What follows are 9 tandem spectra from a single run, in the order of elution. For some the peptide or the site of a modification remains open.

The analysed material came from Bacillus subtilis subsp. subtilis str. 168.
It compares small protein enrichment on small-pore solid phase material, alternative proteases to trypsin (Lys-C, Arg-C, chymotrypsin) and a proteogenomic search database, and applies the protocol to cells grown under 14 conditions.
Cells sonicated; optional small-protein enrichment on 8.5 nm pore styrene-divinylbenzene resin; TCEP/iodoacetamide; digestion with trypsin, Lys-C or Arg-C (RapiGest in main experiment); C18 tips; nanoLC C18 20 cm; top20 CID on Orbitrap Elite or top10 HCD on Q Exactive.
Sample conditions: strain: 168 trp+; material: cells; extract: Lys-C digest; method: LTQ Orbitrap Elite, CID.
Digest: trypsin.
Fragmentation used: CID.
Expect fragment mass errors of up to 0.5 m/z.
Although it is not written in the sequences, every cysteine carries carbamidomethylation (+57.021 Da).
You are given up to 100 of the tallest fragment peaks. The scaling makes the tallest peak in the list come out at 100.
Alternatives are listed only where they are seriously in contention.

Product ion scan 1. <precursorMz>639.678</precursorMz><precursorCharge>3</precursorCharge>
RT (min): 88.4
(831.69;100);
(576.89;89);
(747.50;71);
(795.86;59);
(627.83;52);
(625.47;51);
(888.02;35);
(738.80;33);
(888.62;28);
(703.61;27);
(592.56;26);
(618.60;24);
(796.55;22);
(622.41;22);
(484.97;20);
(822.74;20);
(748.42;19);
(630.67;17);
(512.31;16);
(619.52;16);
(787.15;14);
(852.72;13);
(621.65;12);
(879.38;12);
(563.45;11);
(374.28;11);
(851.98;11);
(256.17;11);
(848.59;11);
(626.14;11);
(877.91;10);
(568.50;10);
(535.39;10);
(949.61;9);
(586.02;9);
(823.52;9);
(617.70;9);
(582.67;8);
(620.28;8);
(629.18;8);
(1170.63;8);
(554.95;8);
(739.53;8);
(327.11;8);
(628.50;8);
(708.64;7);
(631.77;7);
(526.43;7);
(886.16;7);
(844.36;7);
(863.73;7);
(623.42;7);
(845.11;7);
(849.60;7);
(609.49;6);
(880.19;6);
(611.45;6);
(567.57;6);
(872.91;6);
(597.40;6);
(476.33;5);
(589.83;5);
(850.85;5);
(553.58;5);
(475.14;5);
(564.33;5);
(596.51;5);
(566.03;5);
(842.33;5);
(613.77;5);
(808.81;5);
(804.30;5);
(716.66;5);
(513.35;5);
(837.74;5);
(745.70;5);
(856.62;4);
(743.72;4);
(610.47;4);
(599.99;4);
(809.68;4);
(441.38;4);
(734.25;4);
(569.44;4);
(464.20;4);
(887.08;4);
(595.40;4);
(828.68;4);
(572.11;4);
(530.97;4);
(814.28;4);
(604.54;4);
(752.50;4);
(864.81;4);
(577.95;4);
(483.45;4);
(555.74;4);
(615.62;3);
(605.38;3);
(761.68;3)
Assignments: 464.20 is y4, 563.45 is y5 +V, 747.50 is y7 +PS, 374.28 is y7++, 848.59 is y8 +T, 949.61 is y9 +T, 703.61 is y13++, 738.80 is y14++ +A, 795.86 is y15++ +N, 831.69 is y16++ +A, 888.02 is y17++ +I, 592.56 is y17+++, 256.17 is b2 +[Carbamyl]-VI, 327.11 is b3 +A, 441.38 is b4 +N, 512.31 is b5 +A, 484.97 is b9++, 535.39 is b10++ +T, 1170.63 is b11 +T, 586.02 is b11++, 787.15 is y15-H2O++, 576.89 is b11-H2O++, 625.47 is b12-H2O++, 513.35 is b5 iso1, 564.33 is y5 iso1, 748.42 is y7 iso1, 849.60 is y8 iso1
Ranking:
1. [Carbamyl]-VIANAEGNRTTPSVVAFK (very likely)
Modified residues: carbamylation on the N-terminus
Formula: C83H137N25O27
Explained intensity: 53%
Bonds covered: 10 of 17
From protein: Chaperone protein DnaK (dnaK, P17820)
Location: 26-43
Taxon: Bacillus subtilis

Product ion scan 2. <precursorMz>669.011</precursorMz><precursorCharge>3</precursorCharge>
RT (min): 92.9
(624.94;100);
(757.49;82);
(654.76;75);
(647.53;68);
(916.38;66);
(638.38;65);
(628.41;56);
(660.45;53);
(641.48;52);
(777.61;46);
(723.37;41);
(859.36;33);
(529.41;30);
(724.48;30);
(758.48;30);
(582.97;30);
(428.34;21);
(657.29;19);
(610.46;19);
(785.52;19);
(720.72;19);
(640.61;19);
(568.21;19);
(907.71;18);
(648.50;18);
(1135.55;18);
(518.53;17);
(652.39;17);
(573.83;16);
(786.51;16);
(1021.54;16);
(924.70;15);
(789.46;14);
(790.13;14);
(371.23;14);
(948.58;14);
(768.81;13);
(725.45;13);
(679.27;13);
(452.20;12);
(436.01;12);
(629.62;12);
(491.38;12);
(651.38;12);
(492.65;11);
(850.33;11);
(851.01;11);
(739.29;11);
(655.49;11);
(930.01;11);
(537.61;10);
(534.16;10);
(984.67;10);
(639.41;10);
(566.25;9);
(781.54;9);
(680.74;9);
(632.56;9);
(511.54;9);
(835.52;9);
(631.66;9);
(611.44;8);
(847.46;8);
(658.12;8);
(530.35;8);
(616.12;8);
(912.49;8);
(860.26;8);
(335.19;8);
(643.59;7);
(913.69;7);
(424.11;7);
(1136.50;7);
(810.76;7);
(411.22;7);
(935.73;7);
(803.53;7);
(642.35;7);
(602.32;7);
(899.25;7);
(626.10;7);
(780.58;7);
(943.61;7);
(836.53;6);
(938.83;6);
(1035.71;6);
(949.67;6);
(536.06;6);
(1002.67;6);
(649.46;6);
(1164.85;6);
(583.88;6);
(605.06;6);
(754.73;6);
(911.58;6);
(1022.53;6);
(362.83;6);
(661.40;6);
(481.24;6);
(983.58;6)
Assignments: 428.34 is y4, 529.41 is y5 +T, 628.41 is y6 +V, 757.49 is y7 +E, 436.01 is y8++ +I, 984.67 is y9 +N, 720.72 is y13++, 777.61 is y14++ +N, 859.36 is y15++ +Y, 916.38 is y16++ +N, 452.20 is b3 +[Carbamyl]-MNY, 566.25 is b4 +N, 679.27 is b5 +I, 835.52 is b6 +R, 1021.54 is b8 +GE, 511.54 is b8++, 1135.55 is b9 +N, 568.21 is b9++, 624.94 is b10++ +I, 789.46 is b13++ +EVT, 930.01 is b16++ +PAL, 610.46 is y6-H2O, 424.11 is a3, 530.35 is y5 iso1, 611.44 is y6-H2O iso1, 758.48 is y7 iso1, 1022.53 is b8 iso1, 1136.50 is b9 iso1
Ranking:
1. [Carbamyl]-MNYNIRGENIEVTPALK (very likely)
Modified residues: carbamylation on the N-terminus
Formula: C86H141N25O28S
Explained intensity: 40%
Bonds covered: 13 of 16
From protein: Ribosome hibernation promotion factor (yvyD, P28368)
Location: 1-17
Taxon: Bacillus subtilis

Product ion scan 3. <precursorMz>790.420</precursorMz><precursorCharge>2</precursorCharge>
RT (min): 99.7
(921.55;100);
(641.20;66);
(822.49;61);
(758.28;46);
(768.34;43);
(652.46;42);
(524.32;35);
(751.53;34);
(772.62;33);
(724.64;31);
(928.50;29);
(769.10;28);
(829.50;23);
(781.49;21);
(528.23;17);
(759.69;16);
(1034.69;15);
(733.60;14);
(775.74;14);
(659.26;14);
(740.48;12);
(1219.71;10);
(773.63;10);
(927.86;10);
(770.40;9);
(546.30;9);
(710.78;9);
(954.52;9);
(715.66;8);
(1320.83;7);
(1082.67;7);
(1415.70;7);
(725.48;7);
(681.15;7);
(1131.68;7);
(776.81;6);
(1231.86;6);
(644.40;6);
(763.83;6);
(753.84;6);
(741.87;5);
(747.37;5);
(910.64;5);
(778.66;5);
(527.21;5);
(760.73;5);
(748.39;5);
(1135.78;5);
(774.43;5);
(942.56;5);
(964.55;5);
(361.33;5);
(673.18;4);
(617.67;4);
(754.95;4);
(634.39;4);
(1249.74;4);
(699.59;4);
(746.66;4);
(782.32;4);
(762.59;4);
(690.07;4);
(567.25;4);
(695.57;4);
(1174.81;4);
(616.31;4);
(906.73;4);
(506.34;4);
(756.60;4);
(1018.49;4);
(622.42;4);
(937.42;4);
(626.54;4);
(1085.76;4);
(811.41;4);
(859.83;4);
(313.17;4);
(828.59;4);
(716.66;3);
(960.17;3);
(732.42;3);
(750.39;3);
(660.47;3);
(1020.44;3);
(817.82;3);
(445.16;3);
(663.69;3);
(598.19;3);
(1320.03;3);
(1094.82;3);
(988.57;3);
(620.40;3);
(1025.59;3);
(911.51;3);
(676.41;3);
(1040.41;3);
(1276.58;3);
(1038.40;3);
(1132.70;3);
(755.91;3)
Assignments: 361.33 is y3 +TIK, 524.32 is y4 +Y, 652.46 is y5 +Q, 751.53 is y6 +V, 822.49 is y7 +A, 921.55 is y8 +V, 1034.69 is y9 +I, 1135.78 is y10 +T, 1249.74 is y12 +GG, 733.60 is y14++ +SE, 445.16 is b5, 546.30 is b6 +T, 659.26 is b7 +I, 758.28 is b8 +V, 829.50 is b9 +A, 928.50 is b10 +V, 1219.71 is b12 +QY, 1320.83 is b13 +T, 506.34 is y4-H2O, 634.39 is y5-H2O, 1174.81 is y11-H2O, 724.64 is y14-H2O++, 313.17 is b3-H2O, 528.23 is b6-H2O, 641.20 is b7-H2O, 740.48 is b8-H2O, 811.41 is b9-H2O, 910.64 is b10-H2O, 1415.70 is b14-H2O, 781.49 is parent-H2O++, 911.51 is b10-H2O iso1
Ranking:
1. [Carbamyl]-ASEGGTIVAVQYTIK (very likely)
Modified residues: carbamylation on the N-terminus
Formula: C69H114N18O24
Explained intensity: 60%
Bonds covered: 11 of 14
From protein: Uncharacterized protein YxkC (yxkC, P94356)
Location: 79-93
Taxon: Bacillus subtilis

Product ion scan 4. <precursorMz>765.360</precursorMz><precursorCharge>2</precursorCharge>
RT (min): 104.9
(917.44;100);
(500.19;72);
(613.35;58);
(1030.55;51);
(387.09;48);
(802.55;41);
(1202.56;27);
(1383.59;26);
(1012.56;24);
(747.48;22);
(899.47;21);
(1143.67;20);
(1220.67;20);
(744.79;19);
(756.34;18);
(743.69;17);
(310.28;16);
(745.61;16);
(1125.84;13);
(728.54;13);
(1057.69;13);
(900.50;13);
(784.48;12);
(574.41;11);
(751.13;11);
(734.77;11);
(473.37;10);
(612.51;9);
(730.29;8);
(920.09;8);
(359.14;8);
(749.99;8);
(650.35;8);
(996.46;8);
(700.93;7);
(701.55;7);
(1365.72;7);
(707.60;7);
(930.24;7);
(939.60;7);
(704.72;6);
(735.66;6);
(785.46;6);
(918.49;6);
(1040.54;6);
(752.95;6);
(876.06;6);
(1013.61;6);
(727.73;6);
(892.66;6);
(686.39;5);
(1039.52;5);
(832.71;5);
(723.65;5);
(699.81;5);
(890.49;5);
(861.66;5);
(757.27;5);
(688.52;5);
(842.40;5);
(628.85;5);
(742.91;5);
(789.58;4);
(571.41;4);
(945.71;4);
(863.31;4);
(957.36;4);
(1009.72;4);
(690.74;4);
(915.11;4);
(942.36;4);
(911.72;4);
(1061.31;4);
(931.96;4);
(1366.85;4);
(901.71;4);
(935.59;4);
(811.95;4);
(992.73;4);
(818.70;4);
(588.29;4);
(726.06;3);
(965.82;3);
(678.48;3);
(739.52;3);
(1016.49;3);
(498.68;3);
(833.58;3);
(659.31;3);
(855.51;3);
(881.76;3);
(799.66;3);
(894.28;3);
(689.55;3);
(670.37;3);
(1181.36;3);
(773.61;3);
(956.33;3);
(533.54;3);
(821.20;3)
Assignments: 310.28 is y2 +YK, 473.37 is y3 +Y, 574.41 is y4 +T, 688.52 is y5 +N, 802.55 is y7 +GG, 917.44 is y8 +D, 1030.55 is y9 +I, 1143.67 is y10 +L, 387.09 is b3 +[Carbamyl]-DDI, 500.19 is b4 +L, 613.35 is b5 +I, 728.54 is b6 +D, 842.40 is b8 +GG, 1057.69 is b10 +NT, 1220.67 is b11 +Y, 1383.59 is b12 +Y, 670.37 is y5-H2O, 784.48 is y7-H2O, 899.47 is y8-H2O, 1012.56 is y9-H2O, 1039.52 is b10-H2O, 1040.54 is b10-NH3, 1202.56 is b11-H2O, 1365.72 is b12-H2O, 756.34 is parent-H2O++, 900.50 is y8-H2O iso1, 918.49 is y8 iso1, 1366.85 is b12-H2O iso1
Ranking:
1. [Carbamyl]-DDILIDGGNTYYK (very likely)
Modified residues: carbamylation on the N-terminus
Formula: C67H100N16O25
Explained intensity: 61%
Bonds covered: 9 of 12
From protein: 6-phosphogluconate dehydrogenase, NADP(+)-dependent, decarboxylating (gndA, P80859)
Location: 94-106
Taxon: Bacillus subtilis

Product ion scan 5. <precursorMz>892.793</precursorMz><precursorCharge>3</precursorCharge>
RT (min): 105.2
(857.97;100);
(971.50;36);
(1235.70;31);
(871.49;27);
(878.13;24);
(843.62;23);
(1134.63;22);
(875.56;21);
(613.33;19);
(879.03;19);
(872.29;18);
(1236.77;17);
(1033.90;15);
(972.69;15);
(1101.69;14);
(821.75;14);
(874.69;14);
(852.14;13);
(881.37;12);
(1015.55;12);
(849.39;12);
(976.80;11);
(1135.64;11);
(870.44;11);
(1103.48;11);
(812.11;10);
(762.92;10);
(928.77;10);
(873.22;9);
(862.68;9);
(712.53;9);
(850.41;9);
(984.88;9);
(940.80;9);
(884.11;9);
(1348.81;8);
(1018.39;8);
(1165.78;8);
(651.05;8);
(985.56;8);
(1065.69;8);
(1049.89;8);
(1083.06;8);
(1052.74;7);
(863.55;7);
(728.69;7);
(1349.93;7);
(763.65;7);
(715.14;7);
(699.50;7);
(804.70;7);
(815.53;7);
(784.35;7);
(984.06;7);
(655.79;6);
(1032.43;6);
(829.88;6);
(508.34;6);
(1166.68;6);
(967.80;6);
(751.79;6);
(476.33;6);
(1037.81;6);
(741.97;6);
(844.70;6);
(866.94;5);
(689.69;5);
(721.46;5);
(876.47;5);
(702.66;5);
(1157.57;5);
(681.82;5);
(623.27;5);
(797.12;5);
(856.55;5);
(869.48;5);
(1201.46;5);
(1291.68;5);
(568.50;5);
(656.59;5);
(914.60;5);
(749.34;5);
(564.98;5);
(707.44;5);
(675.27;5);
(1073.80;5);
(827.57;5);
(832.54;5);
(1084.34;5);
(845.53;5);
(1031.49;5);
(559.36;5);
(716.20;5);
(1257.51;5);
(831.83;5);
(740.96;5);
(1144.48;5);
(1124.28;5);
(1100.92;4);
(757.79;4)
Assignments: 476.33 is y4, 712.53 is y6 +VH, 843.62 is y7 +M, 914.60 is y8 +A, 971.50 is y9 +G, 1134.63 is y10 +Y, 1235.70 is y11 +T, 1348.81 is y12 +I, 1015.55 is b9, 762.92 is b14-H2O++, 613.33 is y5 or b5, 1165.78 is b21++ or y21-H2O++, 844.70 is y7 iso1, 972.69 is y9 iso1, 1135.64 is y10 iso1, 1236.77 is y11 iso1, 1349.93 is y12 iso1
Ranking:
1. [Carbamyl]-ADVKREGTDLSIITYGAMVHESLK (toss-up)
2. ADVK[Carbamyl]REGTDLSIITYGAMVHESLK (long shot)
These differ only in where the modification sits.

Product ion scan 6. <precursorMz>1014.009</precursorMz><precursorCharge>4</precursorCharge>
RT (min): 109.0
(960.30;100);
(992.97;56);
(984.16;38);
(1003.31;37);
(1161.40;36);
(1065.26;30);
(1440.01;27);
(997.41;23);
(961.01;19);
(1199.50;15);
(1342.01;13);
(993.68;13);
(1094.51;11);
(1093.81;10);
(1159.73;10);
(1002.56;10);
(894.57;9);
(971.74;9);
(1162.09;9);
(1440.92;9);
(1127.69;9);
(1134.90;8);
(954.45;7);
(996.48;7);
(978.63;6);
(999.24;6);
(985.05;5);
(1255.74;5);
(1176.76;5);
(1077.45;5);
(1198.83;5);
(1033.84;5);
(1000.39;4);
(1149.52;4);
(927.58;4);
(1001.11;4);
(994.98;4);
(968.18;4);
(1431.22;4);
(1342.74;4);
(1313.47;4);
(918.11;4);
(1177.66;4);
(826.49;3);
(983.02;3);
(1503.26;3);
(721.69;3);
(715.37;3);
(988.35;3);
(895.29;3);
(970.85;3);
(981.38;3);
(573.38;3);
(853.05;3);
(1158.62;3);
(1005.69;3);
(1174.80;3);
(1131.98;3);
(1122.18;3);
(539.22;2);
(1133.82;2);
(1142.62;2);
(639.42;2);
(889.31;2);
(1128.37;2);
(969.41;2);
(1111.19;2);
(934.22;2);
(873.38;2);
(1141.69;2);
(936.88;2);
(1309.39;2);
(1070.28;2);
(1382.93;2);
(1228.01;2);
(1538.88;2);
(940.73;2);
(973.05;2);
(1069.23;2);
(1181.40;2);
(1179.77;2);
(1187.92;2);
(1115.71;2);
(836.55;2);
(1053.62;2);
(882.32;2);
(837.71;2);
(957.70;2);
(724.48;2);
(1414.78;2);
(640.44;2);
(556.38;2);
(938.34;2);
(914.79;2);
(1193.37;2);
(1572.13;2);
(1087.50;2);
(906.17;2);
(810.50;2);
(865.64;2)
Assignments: 639.42 is y5, 1094.51 is y9, 960.30 is y27+++, 1503.26 is y29++ +GA, 1002.56 is y29+++, 1093.81 is y31+++ +SW, 1127.69 is y32+++ +T, 1161.40 is y33+++ +T, 573.38 is b5, 1176.76 is b11, 1158.62 is b11-H2O, 1159.73 is b11-NH3, 1177.66 is b11 iso1
Ranking:
1. [Carbamyl]-SSNKLTTSWGAPVGDNQNSMTAGSRGPTLIQDVHLLEK (likely)
2. SSNK[Carbamyl]LTTSWGAPVGDNQNSMTAGSRGPTLIQDVHLLEK (long shot)
These differ only in where the modification sits.

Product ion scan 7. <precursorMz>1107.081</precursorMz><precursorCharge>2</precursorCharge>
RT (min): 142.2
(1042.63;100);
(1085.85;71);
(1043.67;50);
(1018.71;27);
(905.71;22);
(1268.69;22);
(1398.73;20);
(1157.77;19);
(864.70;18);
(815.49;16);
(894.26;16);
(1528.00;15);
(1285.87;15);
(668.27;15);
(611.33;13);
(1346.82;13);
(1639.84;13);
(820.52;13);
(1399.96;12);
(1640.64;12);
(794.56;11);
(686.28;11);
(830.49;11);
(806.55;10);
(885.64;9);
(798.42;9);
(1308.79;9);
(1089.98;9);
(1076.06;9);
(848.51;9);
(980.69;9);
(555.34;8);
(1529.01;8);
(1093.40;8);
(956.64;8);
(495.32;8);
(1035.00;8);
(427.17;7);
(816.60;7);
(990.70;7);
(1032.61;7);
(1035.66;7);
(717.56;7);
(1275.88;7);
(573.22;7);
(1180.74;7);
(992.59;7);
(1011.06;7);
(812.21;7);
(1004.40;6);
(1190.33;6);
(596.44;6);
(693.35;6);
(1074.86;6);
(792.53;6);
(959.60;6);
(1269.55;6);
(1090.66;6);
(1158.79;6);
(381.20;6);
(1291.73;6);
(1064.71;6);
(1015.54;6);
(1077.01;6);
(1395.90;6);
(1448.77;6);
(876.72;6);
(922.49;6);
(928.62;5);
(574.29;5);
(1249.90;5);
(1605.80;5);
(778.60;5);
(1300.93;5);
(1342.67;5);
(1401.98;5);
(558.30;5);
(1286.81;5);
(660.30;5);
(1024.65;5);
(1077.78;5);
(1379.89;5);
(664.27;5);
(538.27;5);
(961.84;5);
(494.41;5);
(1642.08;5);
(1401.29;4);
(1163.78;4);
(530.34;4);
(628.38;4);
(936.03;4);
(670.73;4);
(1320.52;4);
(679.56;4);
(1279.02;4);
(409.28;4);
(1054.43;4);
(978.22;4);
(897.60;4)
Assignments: 717.56 is y6, 830.49 is y7 +L, 1042.63 is y9 +PD, 1157.77 is y10 +D, 1285.87 is y11 +Q, 1398.73 is y12 +I, 1528.00 is y13 +E, 864.70 is y15++ +SL, 573.22 is b5, 686.28 is b6 +L, 815.49 is b7 +E, 1268.69 is b11, 628.38 is y5-H2O, 1024.65 is y9-H2O, 555.34 is b5-H2O, 668.27 is b6-H2O, 816.60 is b7 iso1, 1043.67 is y9 iso1, 1158.79 is y10 iso1, 1269.55 is b11 iso1, 1286.81 is y11 iso1, 1529.01 is y13 iso1
Ranking:
1. [Carbamyl]-TILDSLEIQDPDLAEEIKK (very likely)
Modified residues: carbamylation on the N-terminus
Formula: C96H161N23O36
Explained intensity: 37%
Bonds covered: 10 of 18
From protein: Flagellar motor switch protein FliG (fliG, P23448)
Location: 218-236
Taxon: Bacillus subtilis

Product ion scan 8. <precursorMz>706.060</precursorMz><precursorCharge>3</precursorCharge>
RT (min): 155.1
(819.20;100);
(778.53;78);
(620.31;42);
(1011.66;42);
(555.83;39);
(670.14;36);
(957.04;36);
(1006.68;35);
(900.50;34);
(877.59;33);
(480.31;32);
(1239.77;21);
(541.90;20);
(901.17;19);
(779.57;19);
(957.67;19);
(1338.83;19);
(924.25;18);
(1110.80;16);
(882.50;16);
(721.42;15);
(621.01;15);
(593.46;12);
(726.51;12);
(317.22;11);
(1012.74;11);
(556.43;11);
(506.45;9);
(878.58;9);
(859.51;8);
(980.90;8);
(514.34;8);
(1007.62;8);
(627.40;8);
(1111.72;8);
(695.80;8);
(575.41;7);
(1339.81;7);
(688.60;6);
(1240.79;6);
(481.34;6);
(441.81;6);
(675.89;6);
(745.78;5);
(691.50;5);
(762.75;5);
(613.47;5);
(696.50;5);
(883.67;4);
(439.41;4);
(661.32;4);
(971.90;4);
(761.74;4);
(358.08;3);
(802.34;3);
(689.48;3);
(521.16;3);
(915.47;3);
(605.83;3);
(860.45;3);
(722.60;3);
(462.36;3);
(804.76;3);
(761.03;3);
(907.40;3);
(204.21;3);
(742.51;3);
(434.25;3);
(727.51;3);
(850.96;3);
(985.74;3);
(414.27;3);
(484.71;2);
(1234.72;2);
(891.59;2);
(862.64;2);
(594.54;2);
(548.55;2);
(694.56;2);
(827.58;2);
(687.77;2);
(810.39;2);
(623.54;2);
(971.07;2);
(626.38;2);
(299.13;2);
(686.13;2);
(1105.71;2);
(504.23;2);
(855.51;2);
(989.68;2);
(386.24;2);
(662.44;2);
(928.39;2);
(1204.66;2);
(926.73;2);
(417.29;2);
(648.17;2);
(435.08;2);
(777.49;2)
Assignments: 204.21 is y2 +GK, 317.22 is y3 +L, 480.31 is y4 +Y, 593.46 is y5 +L, 721.42 is y6 +Q, 778.53 is y7 +G, 877.59 is y8 +V, 439.41 is y8++, 1006.68 is y9 +E, 1105.71 is y10 +V, 1234.72 is y11 +E, 924.25 is y16++, 980.90 is y17++ +I, 514.34 is b4, 627.40 is b5 +L, 726.51 is b6 +V, 882.50 is b7 +R, 441.81 is b7++, 1011.66 is b8 +E, 506.45 is b8++, 1110.80 is b9 +V, 555.83 is b9++, 1239.77 is b10 +E, 620.31 is b10++, 1338.83 is b11 +V, 670.14 is b11++, 819.20 is b14++ +GQL, 900.50 is b15++ +Y, 957.04 is b16++ +L, 985.74 is b17++ +G, 462.36 is y4-H2O, 575.41 is y5-H2O, 859.51 is y15++ or y8-H2O, 481.34 is y4 iso1, 594.54 is y5 iso1, 722.60 is y6 iso1, 727.51 is b6 iso1, 779.57 is y7 iso1, 878.58 is y8 iso1, 883.67 is b7 iso1, 1007.62 is y9 iso1, 1012.74 is b8 iso1, 1111.72 is b9 iso1, 1240.79 is b10 iso1, 1339.81 is b11 iso1
Ranking:
1. [Carbamyl]-IIEDLVREVEVGQLYLGK (very likely)
Modified residues: carbamylation on the N-terminus
Formula: C95H158N24O30
Explained intensity: 77%
Bonds covered: 16 of 17
From protein: Polyribonucleotide nucleotidyltransferase (pnp, P50849)
Location: 612-629
Taxon: Bacillus subtilis

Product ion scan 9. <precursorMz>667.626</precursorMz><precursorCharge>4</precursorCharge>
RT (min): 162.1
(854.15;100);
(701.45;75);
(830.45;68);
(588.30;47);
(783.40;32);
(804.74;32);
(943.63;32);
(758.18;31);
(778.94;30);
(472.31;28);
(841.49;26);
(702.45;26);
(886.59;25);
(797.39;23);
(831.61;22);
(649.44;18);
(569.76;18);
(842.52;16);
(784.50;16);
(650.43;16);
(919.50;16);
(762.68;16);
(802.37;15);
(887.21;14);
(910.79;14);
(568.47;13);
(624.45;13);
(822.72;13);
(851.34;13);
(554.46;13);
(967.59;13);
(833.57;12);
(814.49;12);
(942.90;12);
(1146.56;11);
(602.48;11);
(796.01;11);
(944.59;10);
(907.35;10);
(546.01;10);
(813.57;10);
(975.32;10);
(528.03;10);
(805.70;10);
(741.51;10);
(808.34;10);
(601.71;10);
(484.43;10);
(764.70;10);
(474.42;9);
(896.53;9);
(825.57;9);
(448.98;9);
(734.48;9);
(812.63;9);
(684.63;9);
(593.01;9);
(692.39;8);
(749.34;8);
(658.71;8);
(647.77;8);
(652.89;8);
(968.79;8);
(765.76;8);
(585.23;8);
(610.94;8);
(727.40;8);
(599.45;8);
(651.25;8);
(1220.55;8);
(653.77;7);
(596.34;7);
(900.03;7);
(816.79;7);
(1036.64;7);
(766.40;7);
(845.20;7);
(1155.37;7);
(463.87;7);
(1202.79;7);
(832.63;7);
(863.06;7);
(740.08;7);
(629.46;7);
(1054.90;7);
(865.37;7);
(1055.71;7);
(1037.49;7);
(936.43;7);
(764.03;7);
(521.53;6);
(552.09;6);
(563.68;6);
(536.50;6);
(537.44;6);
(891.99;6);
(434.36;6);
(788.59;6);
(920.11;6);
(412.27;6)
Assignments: 474.42 is y4, 588.30 is y5 +N, 701.45 is y6 +L, 830.45 is y7 +E, 943.63 is y8 +L, 472.31 is y8++, 758.18 is y13++, 886.59 is y16++ +ASV, 412.27 is b4, 783.40 is b7 +EEI, 896.53 is b8 +I, 967.59 is b9 +A, 727.40 is b13++, 813.57 is b15++ +AT, 863.06 is b16++ +V, 919.50 is b17++ +L, 766.40 is b7-NH3, 1036.64 is b10-H2O, 854.15 is b16-H2O++, 702.45 is y6 iso1, 784.50 is b7 iso1, 831.61 is y7 iso1, 944.59 is y8 iso1, 968.79 is b9 iso1
Ranking:
1. ALNIEEIIASVK[Carbamyl]EATVLELNDLVK (very likely)
Modified residues: carbamylation on K12
Formula: C118H203N29O40
Explained intensity: 44%
Bonds covered: 12 of 23
From protein: Large ribosomal subunit protein bL12 (rplL, P02394)
Location: 2-25
Taxon: Bacillus subtilis